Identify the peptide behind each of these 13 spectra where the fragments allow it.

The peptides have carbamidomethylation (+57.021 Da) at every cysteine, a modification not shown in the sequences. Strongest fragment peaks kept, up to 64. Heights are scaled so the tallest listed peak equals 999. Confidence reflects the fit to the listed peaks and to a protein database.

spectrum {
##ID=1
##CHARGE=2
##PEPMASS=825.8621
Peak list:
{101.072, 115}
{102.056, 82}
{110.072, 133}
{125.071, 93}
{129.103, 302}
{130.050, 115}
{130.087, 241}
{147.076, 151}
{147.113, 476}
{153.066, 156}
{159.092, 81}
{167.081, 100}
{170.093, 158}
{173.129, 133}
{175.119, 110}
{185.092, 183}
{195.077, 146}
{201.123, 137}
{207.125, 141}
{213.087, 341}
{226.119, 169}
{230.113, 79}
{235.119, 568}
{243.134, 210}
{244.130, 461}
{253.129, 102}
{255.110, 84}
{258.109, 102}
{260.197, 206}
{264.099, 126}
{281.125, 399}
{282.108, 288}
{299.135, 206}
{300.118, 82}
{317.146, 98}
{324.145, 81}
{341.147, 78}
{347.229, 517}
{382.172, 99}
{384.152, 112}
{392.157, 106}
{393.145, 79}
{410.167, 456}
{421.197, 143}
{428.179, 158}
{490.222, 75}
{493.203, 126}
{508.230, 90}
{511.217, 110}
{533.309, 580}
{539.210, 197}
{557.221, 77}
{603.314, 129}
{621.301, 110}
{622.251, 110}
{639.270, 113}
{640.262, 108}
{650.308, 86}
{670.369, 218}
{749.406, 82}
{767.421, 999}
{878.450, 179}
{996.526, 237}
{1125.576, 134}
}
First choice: [+42.0106]-ST[+79.9663]SQETQPHWSLK
Match probability: 40%
Close rivals: [+42.0106]-S[+79.9663]TSQETQPHWSLK, probability 30%; [+42.0106]-STS[+79.9663]QETQPHWSLK, probability 25%
Localization is not certain.
Species: Neurospora crassa
Precursor neutral mass: 1649.710 Da
Peak assignments (first sequence):
- imm(Q), 101.072
- a(1), 102.056
- imm(H), 110.072
- y(1)-H2O, 129.103
- b(1), 130.050
- y(1)-NH3, 130.087
- y(1), 147.113
- imm(W), 159.092
- int SL-CO, 173.129
- int SL, 201.123
- int PH-CO, 207.125
- b(2)-H3PO4, 213.087
- int QP, 226.119
- int TQ, 230.113
- int PH, 235.119
- int QE, 258.109
- y(2), 260.197
- b(3)-H3PO4, 300.118
- int HW, 324.145
- y(3), 347.229
- int PHW, 421.197
- b(4)-H3PO4, 428.179
- int PHWS, 508.230
- y(4), 533.309
- b(5)-H3PO4, 557.221
- y(5), 670.369
- y(6)-H2O, 749.406
- y(6), 767.421
- y(7)-NH3, 878.450
- y(8), 996.526
- y(9), 1125.576

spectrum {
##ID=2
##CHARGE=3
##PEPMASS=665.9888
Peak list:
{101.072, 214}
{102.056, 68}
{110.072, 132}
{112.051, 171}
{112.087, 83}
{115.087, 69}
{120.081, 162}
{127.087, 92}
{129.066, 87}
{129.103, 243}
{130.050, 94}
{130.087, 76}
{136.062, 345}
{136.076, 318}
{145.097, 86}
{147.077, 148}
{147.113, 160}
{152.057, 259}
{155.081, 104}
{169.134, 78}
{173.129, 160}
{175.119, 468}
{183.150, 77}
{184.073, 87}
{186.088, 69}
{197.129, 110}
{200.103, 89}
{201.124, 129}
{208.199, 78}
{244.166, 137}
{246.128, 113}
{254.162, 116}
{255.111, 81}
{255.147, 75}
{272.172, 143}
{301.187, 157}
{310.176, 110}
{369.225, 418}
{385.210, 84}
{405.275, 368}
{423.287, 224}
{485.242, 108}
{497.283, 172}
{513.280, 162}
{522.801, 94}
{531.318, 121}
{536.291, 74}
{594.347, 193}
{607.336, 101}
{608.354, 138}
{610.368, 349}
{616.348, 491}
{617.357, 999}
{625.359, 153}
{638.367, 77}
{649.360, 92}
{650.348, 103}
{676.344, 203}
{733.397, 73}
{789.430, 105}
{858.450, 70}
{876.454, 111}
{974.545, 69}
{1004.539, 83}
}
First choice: RIDQYLSS[+79.9663]SQQIQPPR
Match probability: 50%
Close rivals: RIDQYLSSS[+79.9663]QQIQPPR, probability 35%; RIDQYLS[+79.9663]SSQQIQPPR, probability 5%
Localization is not certain.
Species: Neurospora crassa
Precursor neutral mass: 1994.945 Da
Peak assignments (first sequence):
- imm(Q), 101.072
- imm(R-NH3), 112.087
- b(2)-NH3²⁺, 127.087
- imm(Y), 136.076
- y(1), 175.119
- y(2)-H2O, 254.162
- y(2)-NH3, 255.147
- y(2), 272.172
- y(3), 369.225
- y(4), 497.283
- b(4), 513.280
- y(5), 610.368
- b(5), 676.344
- b(6), 789.430
- b(7)-H2O, 858.450
- b(7), 876.454

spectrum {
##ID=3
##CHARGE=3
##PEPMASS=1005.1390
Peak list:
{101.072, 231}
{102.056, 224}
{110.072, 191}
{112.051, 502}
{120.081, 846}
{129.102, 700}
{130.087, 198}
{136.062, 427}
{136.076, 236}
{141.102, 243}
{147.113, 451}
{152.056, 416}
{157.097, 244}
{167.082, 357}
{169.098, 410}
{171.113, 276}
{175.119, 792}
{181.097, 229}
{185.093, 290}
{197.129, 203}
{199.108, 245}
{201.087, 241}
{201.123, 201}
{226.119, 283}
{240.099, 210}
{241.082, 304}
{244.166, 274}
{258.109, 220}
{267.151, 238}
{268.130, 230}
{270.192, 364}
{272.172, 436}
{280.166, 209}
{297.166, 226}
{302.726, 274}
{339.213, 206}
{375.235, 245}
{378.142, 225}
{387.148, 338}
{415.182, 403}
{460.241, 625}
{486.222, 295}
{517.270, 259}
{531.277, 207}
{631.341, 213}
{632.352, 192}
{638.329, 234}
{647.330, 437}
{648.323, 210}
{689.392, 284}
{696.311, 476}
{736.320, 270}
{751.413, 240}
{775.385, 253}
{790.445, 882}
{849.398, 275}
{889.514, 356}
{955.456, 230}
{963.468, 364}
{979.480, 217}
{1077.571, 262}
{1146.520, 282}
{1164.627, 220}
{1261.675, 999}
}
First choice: RLS[+79.9663]ANNINNSSNGGSDAPSSTVTSNITVR
Match probability: 90%
Chemical formula: C116H198N41O51P
Calculated mass: 3012.3898 Da
Species: Neurospora crassa
Precursor neutral mass: 3012.395 Da
Peak assignments:
- y(1), 175.119
- b(2), 270.192
- b(3)-H3PO4, 339.213
- y(3), 375.235
- y(12)²⁺, 631.341
- b(6)-H3PO4, 638.329
- y(6), 689.392
- b(6), 736.320
- b(7)-H3PO4, 751.413
- y(7), 790.445
- b(7), 849.398
- y(8), 889.514
- b(10)-H2O, 1146.520
- y(11), 1164.627
- y(12), 1261.675

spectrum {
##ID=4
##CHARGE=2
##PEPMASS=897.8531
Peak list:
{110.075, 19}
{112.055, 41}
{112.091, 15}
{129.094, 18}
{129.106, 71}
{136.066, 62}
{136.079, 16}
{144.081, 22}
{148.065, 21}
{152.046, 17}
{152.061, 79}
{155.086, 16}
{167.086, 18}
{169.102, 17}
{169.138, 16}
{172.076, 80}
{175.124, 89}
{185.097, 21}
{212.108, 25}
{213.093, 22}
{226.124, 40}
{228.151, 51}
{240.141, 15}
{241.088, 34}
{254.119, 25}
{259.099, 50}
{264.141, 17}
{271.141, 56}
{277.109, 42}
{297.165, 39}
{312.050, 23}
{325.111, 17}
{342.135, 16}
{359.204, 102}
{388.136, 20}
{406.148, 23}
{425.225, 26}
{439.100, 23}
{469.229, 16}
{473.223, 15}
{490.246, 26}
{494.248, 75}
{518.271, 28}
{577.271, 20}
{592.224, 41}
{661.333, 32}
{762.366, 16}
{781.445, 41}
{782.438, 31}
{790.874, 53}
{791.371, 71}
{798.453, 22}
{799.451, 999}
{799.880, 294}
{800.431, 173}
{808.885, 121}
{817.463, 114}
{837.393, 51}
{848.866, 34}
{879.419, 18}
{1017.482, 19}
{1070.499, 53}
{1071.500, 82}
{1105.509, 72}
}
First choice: RAS[+79.9663]QS[+79.9663]PGNPYSPSMR
Match probability: 90%
Chemical formula: C67H109N23O29P2S
Calculated mass: 1793.6957 Da
Species: Neurospora crassa
Precursor neutral mass: 1793.692 Da
Peak assignments:
- b(3)-H3PO4, 297.165
- b(4)-H3PO4, 425.225
- y(4)-NH3, 473.223
- y(4), 490.246
- y(5), 577.271
- b(5)-H3PO4, 592.224
- y(7), 837.393
- prec-H3PO4²⁺, 848.866
- y(10), 1105.509

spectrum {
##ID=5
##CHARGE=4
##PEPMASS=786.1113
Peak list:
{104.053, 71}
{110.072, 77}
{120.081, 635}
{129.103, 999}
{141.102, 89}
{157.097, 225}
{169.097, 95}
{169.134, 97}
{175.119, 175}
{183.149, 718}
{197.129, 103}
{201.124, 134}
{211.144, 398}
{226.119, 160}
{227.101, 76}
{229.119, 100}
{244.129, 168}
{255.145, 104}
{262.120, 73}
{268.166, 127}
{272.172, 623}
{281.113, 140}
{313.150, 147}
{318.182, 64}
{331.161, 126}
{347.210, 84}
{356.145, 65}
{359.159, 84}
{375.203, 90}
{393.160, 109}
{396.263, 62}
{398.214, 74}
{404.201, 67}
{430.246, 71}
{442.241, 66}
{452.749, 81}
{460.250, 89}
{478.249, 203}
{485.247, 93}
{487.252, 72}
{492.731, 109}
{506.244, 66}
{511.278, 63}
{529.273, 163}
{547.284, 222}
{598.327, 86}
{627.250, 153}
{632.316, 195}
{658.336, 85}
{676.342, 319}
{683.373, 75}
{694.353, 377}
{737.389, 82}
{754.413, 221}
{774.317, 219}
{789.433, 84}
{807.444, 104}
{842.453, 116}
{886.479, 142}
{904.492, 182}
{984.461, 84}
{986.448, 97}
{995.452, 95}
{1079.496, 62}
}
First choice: GVSDKPVAPEEMSPHPDDTPAPLFSTS[+79.9663]PR
Match probability: 70%
Close rivals: GVSDKPVAPEEMS[+79.9663]PHPDDTPAPLFSTSPR, probability 10%; GVSDKPVAPEEMSPHPDDTPAPLFS[+79.9663]TSPR, probability 10%
Localization is not certain.
Species: Neurospora crassa
Precursor neutral mass: 3140.416 Da
Peak assignments (first sequence):
- imm(M), 104.053
- imm(H), 110.072
- imm(F), 120.081
- a(2), 129.103
- int AP-CO, 141.102
- b(2), 157.097
- int AP, 169.097
- int PV-CO, 169.134
- y(1), 175.119
- int PL-CO, 183.149
- int PV, 197.129
- int PL, 211.144
- b(3)-H2O, 226.119
- int PE, 227.101
- b(3), 244.129
- y(2)-NH3, 255.145
- int PVA, 268.166
- y(2), 272.172
- a(4), 331.161
- int PEE, 356.145
- b(4), 359.159
- int KPVA, 396.263
- y(4)-H3PO4, 442.241
- b(5), 487.252
- y(8)²⁺, 492.731
- y(5)-H3PO4, 529.273
- y(5), 627.250
- y(6)-H3PO4, 676.342
- b(7), 683.373
- b(8)-NH3, 737.389
- b(8), 754.413
- y(6), 774.317
- y(7)-H3PO4, 789.433
- y(8)-H3PO4, 886.479
- y(8), 984.461
- b(19)-H2O²⁺, 986.448
- b(19)²⁺, 995.452
- b(21)²⁺, 1079.496

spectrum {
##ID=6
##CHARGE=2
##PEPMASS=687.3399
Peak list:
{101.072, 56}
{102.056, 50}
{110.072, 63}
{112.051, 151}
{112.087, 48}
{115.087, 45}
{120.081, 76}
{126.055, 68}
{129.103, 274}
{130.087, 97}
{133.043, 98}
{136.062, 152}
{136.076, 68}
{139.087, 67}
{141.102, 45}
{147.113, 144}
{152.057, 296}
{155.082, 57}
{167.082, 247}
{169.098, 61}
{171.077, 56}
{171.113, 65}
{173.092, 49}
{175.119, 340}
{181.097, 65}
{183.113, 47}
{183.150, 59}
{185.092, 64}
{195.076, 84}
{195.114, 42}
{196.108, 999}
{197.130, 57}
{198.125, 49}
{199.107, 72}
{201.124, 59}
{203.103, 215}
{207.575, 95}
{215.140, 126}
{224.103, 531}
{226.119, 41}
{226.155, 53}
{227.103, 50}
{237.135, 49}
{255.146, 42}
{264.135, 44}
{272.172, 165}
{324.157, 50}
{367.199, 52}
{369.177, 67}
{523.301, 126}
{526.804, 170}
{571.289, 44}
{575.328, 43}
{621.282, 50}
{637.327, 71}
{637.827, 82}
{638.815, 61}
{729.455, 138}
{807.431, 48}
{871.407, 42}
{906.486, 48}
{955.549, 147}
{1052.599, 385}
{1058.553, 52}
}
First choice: GS[+79.9663]PPPEPTLTAVK
Match probability: 90%
Chemical formula: C58H97N14O22P
Calculated mass: 1372.6639 Da
Species: Neurospora crassa
Precursor neutral mass: 1372.665 Da
Peak assignments:
- imm(E), 102.056
- y(1)-H2O, 129.103
- y(1)-NH3, 130.087
- y(1), 147.113
- b(3)-H3PO4, 224.103
- int PPE, 324.157
- y(10)²⁺, 526.804
- y(11)²⁺, 575.328
- y(7), 729.455
- y(9), 955.549
- y(10), 1052.599

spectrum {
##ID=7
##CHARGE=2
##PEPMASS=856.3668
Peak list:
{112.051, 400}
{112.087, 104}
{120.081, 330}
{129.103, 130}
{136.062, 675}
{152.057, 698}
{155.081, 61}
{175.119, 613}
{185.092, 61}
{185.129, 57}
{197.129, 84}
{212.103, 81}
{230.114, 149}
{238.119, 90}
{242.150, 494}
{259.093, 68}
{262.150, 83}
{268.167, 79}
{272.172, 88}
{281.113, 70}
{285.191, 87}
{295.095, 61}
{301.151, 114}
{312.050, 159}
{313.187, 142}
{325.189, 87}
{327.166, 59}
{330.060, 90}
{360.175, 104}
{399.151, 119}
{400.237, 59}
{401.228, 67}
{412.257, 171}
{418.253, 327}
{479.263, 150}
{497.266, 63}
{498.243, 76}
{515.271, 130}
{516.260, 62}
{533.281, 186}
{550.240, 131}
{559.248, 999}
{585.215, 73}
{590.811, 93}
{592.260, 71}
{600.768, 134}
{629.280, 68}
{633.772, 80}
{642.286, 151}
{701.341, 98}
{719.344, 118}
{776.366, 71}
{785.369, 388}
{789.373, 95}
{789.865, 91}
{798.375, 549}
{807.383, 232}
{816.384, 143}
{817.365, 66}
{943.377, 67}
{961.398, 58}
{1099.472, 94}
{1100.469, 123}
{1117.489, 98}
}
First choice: GALATT[+79.9663]PGEDADDSRR
Match probability: 98%
Chemical formula: C64H107N22O31P
Calculated mass: 1710.7210 Da
Species: Neurospora crassa
Precursor neutral mass: 1710.719 Da
Peak assignments:
- imm(R-NH3), 112.087
- y(1), 175.119
- b(3), 242.150
- a(4), 285.191
- b(4), 313.187
- int PGED, 399.151
- y(3)-NH3, 401.228
- y(3), 418.253
- y(4)-H2O, 515.271
- y(4), 533.281
- y(10)-H2O²⁺, 550.240
- y(10)²⁺, 559.248
- int PGEDAD, 585.215
- y(11)-H3PO4²⁺, 600.768
- y(6), 719.344
- prec-H3PO4²⁺, 807.383
- y(10)-H2O, 1099.472
- y(10)-NH3, 1100.469
- y(10), 1117.489

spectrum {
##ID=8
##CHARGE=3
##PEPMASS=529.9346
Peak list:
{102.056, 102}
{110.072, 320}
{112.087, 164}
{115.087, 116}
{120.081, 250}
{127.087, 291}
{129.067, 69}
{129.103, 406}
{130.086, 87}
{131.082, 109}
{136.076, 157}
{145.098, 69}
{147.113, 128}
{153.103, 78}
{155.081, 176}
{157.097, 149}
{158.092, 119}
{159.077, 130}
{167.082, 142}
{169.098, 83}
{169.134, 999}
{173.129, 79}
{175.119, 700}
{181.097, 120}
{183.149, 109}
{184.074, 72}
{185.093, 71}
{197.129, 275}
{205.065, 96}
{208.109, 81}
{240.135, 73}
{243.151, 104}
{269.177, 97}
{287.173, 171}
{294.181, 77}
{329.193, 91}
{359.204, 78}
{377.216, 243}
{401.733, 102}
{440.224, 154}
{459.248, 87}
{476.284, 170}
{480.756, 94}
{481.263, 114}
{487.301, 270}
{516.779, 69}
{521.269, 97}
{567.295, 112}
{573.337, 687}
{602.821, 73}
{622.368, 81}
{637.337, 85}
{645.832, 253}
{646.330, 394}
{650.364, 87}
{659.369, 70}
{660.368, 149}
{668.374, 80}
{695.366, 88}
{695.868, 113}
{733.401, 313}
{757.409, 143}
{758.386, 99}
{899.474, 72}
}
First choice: GPERPLT[+79.9663]PSPVTTR
Match probability: 99%
Chemical formula: C65H111N20O24P
Calculated mass: 1586.7818 Da
Species: Neurospora crassa
Precursor neutral mass: 1586.782 Da
Peak assignments:
- imm(E), 102.056
- imm(R-NH3), 112.087
- a(2), 127.087
- b(2), 155.081
- y(1)-NH3, 158.092
- y(1), 175.119
- y(5)²⁺, 287.173
- y(3)-H2O, 359.204
- y(3), 377.216
- b(4), 440.224
- y(4), 476.284
- y(5), 573.337
- a(6), 622.368
- b(6), 650.364
- y(6), 660.368
- y(12)-H3PO4²⁺, 668.374
- b(7)-H3PO4, 733.401

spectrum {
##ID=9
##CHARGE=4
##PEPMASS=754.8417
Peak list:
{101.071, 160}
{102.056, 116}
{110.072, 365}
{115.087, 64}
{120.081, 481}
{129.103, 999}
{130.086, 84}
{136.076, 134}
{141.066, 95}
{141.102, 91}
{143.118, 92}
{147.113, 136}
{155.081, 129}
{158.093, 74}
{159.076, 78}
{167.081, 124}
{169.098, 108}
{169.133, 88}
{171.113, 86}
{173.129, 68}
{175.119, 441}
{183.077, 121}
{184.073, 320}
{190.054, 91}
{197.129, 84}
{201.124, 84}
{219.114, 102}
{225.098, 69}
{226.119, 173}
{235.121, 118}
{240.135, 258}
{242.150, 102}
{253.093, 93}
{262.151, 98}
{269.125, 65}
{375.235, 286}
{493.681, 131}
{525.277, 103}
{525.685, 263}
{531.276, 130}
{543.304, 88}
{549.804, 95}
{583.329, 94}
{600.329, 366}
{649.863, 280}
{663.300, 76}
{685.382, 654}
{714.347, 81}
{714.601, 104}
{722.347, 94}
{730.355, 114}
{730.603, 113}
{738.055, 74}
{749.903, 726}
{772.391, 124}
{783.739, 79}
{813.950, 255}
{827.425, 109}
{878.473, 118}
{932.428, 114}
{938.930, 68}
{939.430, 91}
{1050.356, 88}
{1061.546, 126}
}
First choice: [+42.0106]-M[+15.9949]EHDHS[+79.9663]ASDIEKEAVTVARPQGDVTR
Match probability: 75%
Close rivals: [+42.0106]-M[+15.9949]EHDHSAS[+79.9663]DIEKEAVTVARPQGDVTR, probability 15%
Localization is not certain.
Species: Neurospora crassa
Precursor neutral mass: 3015.338 Da
Peak assignments (first sequence):
- imm(Q), 101.071
- imm(E), 102.056
- imm(H), 110.072
- int AS-H2O, 141.066
- int AV-CO, 143.118
- y(1)-NH3, 158.093
- int AS, 159.076
- int AV, 171.113
- int VT-CO, 173.129
- y(1), 175.119
- b(1), 190.054
- int VT, 201.124
- int HD-CO, 225.098
- int PQ, 226.119
- int HD, 253.093
- y(3), 375.235
- b(9)-H3PO4²⁺, 525.685
- y(10)²⁺, 549.804
- y(11)²⁺, 600.329
- y(12)²⁺, 649.863
- y(13)²⁺, 685.382
- prec-H3PO4⁴⁺, 730.355
- prec-H3PO4⁴⁺ isotope, 730.603
- y(14)²⁺, 749.903
- y(7), 772.391
- y(15)²⁺, 813.950
- y(16)²⁺, 878.473
- b(9)-H3PO4, 1050.356

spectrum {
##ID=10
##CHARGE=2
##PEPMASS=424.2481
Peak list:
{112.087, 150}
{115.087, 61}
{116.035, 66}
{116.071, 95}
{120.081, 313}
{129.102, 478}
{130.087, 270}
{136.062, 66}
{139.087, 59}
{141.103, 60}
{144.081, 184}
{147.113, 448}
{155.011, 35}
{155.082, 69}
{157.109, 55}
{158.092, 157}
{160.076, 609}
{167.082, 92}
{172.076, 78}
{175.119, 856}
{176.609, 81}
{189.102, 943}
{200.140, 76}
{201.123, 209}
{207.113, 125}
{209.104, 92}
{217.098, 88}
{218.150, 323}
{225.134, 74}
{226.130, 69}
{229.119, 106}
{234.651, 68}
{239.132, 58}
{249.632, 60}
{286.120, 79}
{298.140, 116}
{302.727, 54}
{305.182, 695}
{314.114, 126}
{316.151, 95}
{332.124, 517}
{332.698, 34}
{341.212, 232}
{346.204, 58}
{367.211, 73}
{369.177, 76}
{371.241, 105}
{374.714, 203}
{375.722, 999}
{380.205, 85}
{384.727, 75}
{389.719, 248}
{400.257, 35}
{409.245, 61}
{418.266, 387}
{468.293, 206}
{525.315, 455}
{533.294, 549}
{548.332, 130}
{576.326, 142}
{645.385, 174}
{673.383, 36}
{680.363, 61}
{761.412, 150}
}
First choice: unknown
Precursor neutral mass: 846.482 Da

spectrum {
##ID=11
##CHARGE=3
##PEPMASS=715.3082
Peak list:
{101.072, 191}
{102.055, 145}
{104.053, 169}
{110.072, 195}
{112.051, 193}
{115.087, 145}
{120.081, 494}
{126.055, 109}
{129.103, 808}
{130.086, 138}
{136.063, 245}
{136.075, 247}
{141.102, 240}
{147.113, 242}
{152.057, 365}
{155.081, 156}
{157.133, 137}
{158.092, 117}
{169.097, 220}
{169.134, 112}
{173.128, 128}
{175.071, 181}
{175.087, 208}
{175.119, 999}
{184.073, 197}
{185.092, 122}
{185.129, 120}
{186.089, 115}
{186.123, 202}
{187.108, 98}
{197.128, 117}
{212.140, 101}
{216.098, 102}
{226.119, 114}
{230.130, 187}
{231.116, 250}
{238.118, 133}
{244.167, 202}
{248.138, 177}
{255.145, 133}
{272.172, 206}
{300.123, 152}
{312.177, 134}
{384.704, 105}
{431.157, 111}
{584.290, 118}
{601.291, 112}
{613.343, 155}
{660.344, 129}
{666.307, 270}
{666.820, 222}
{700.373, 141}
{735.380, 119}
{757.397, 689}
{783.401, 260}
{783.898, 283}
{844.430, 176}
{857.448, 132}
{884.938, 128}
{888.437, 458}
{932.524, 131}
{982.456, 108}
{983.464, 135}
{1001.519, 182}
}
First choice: DSNNALTES[+79.9663]MLMGSSTLHR
Match probability: 90%
Close rivals: DSNNALT[+79.9663]ESMLMGSSTLHR, probability 5%
Localization is not certain.
Chemical formula: C82H139N26O35PS2
Calculated mass: 2142.9075 Da
Species: Neurospora crassa
Precursor neutral mass: 2142.903 Da
Peak assignments (first sequence):
- imm(E), 102.055
- imm(M), 104.053
- imm(H), 110.072
- y(1)-NH3, 158.092
- a(2), 175.071
- y(1), 175.119
- y(4)-NH3²⁺, 255.145
- y(2), 312.177
- b(4), 431.157
- y(11)-H3PO4²⁺, 601.291
- y(5), 613.343
- y(6), 700.373
- y(7), 757.397
- y(8), 888.437
- y(9), 1001.519

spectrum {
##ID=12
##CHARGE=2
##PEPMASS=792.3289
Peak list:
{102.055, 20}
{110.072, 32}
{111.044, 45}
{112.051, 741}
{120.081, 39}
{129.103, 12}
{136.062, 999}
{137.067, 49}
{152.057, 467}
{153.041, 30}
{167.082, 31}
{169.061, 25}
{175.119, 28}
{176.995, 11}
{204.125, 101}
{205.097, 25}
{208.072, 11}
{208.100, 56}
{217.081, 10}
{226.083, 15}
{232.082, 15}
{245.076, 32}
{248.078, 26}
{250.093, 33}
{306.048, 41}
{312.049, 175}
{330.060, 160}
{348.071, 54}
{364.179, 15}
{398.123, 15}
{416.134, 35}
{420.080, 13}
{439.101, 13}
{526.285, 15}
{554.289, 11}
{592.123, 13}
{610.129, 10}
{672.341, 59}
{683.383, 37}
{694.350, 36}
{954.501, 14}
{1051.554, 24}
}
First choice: TS[+79.9663]PS[+79.9663]PPSSPGPAVSR
Match probability: 80%
Close rivals: T[+79.9663]SPS[+79.9663]PPSSPGPAVSR, probability 5%
Localization is not certain.
Species: Neurospora crassa
Precursor neutral mass: 1582.643 Da
Peak assignments (first sequence):
- y(1), 175.119
- y(11)²⁺, 526.285
- y(7), 683.383
- y(10), 954.501
- y(11), 1051.554

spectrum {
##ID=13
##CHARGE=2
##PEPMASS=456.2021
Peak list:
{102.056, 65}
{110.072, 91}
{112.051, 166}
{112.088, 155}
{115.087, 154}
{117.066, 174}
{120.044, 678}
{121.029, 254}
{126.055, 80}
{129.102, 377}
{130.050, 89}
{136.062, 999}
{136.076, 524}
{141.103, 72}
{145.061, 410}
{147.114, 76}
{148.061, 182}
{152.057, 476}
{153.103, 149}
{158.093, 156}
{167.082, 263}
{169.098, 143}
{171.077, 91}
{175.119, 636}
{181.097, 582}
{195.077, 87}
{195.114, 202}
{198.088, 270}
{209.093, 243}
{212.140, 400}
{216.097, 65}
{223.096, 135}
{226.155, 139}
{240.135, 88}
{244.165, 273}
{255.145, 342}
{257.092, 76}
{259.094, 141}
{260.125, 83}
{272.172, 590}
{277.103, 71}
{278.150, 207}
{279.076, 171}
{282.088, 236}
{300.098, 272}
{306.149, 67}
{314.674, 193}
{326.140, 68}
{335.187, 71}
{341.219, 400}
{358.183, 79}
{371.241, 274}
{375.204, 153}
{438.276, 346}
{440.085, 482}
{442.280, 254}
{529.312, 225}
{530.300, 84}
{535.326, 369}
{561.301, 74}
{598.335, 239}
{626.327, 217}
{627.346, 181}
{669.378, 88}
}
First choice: SGAS[+79.9663]SAVPR
Match probability: 98%
Chemical formula: C33H59N12O16P
Calculated mass: 910.3910 Da
Species: Neurospora crassa
Precursor neutral mass: 910.390 Da
Peak assignments:
- imm(R-NH3), 112.088
- a(2), 117.066
- b(2), 145.061
- y(1)-NH3, 158.093
- y(1), 175.119
- b(3)-H2O, 198.088
- b(3), 216.097
- y(2)-NH3, 255.145
- y(2), 272.172
- y(7)-H3PO4²⁺, 335.187
- y(3), 371.241
- y(4), 442.280
- y(5), 529.312
- y(6)-H3PO4, 598.335

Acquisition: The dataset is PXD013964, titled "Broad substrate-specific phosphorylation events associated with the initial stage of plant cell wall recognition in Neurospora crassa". In terms of species, the sample is from Neurospora crassa. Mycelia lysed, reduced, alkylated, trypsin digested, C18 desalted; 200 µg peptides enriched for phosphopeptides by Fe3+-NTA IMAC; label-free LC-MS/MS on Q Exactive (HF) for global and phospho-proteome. Protease: trypsin.